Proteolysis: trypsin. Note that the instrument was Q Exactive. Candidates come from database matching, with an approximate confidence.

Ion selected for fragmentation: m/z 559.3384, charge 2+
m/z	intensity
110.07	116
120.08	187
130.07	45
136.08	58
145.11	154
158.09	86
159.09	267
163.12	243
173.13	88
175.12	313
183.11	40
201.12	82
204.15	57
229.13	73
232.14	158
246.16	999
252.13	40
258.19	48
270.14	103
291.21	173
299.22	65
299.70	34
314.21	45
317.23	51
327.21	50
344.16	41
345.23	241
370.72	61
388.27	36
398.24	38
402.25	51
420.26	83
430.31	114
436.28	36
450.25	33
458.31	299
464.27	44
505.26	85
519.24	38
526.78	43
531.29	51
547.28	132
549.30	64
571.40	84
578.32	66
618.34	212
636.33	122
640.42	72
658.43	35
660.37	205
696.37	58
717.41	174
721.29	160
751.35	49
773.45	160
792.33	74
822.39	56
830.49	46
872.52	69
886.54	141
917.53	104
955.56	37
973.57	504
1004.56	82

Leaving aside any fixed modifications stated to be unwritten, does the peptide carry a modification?
Yes, an iTRAQ 4-plex tag on the N-terminus and deamidation on N7.

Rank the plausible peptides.
(+144.10)-SLLLSVN(+0.98)AR (high)

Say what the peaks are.
tag ion 145.11
y1-NH3 158.09
int(LS-CO) 173.13
y1 175.12
int(LS-H2O) 183.11
int(LS) 201.12
a1 204.15
y2-NH3 229.13
b1 232.14
y2 246.16
int(LLS) 314.21
a2 317.23
b2-H2O 327.21
y3-NH3 344.16
b2 345.23
a3 430.31
b3 458.31
y5 547.28
b4 571.40
b5-H2O 640.42
b5 658.43
y6 660.37
y7 773.45
b7 872.52
y8 886.54

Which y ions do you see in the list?
y1, y2, y5, y6, y7 and y8.

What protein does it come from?
Neutral alpha-glucosidase AB (Ganab, Q8BHN3), residues 165 to 173.

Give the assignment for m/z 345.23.
Identity of m/z 345.23: b2 - the first 2 residues (SL), charge 1+.

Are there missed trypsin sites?
It has none.